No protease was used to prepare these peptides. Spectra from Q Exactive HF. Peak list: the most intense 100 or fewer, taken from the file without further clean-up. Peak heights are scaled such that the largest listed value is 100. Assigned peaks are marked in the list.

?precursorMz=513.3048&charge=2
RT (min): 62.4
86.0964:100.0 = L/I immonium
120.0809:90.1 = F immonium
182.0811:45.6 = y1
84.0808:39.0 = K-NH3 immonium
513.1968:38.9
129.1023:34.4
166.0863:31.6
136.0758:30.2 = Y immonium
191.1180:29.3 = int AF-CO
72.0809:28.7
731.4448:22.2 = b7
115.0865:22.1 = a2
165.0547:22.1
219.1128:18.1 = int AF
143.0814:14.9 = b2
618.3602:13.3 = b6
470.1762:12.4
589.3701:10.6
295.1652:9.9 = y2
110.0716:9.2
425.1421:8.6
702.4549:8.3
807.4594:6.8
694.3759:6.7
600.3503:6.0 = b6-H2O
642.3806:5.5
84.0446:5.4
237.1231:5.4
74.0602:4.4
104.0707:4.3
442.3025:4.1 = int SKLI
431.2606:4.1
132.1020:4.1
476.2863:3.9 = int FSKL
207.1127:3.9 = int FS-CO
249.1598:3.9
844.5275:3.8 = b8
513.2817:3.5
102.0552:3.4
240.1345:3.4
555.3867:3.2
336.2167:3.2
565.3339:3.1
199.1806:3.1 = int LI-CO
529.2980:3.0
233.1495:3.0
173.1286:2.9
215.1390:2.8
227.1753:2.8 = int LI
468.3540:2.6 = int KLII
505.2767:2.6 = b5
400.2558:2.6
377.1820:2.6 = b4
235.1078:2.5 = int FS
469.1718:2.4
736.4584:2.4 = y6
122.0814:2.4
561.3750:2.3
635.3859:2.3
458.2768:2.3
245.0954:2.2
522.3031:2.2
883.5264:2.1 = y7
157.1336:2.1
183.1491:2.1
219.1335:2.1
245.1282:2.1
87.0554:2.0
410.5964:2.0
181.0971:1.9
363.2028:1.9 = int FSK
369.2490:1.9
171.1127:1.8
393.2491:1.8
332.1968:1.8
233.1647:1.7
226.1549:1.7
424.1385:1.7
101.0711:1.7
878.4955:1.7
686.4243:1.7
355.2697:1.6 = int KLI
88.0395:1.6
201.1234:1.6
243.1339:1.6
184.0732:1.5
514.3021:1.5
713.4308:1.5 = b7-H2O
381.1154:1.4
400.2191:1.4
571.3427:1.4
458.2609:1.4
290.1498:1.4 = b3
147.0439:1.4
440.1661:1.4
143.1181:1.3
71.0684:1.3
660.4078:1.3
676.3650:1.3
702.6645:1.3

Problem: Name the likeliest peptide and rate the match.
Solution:
#1 AAFSKLIIY, probability 99%

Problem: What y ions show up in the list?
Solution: y1, y2, y6 and y7.

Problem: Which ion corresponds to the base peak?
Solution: At m/z 86.0964 the ion is L/I immonium, which denotes the immonium ion of leucine or isoleucine.

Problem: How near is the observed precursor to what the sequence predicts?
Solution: The deviation from the calculated m/z of 513.3051 is -0.7 ppm.